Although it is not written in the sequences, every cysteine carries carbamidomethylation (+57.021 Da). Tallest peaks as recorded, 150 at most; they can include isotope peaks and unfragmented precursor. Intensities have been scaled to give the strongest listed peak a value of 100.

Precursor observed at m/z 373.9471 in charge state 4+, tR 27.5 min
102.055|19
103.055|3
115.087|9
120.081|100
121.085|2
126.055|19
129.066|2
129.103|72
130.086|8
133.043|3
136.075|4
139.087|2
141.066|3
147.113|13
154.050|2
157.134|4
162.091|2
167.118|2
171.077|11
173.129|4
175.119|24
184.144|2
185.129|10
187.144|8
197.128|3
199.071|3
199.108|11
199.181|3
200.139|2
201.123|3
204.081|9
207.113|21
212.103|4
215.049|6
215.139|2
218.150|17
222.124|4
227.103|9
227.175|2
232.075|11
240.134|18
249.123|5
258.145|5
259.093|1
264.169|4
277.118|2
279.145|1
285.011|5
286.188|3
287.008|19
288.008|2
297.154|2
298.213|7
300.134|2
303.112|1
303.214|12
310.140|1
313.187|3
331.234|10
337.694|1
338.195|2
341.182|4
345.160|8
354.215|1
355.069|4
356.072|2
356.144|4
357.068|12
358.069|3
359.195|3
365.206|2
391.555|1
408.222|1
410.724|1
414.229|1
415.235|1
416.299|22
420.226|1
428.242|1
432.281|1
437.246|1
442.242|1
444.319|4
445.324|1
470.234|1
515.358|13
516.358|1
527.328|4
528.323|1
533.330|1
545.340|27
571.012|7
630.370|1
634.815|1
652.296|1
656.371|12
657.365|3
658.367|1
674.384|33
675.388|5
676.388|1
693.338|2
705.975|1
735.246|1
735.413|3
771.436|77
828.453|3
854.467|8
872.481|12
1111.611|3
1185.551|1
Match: ESFEKTPEELKR [99%]
Formula: C65H105N17O23
Monoisotopic mass: 1491.7569 Da
Mass error: +1.6 ppm
Explained intensity: 51%
Observed mass: 1491.759 Da
Order not fixed by the main ion series: E1-K5
Explained peaks: 120.081 imm(F) | 771.436 y6 | 674.384 y5 | 545.340 y4 | 175.119 y1 | 416.299 y3 | 102.055 a1 | 240.134 int EK-H2O | 872.481 y7 | 303.214 y2 | 656.371 y5-H2O | 199.108 int TP | 227.103 int PE | 854.467 y7-H2O | 258.145 int EK | 249.123 int FE-CO | 356.144 int PEE | 264.169 y4-H2O++ | 341.182 int EKT-H2O | 527.328 y4-H2O | 199.071 b2-H2O | 1111.611 y9-H2O | 359.195 int EKT | 286.188 y2-NH3 | 200.139 y3-NH3++ | 277.118 int FE | 121.085 imm(F) 13C | 337.694 y5++ | 259.093 int EE
Probably co-isolated: ACALLAK [z=2] - 147.113 y1 | 218.150 y2 | 232.075 b2 | 303.112 b3 | 331.234 y3 | 444.319 y4 | 515.358 y5 | 675.388 y6

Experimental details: Experimental condition: material: cell pellet. Digestion: trypsin. Data acquired on Q Exactive.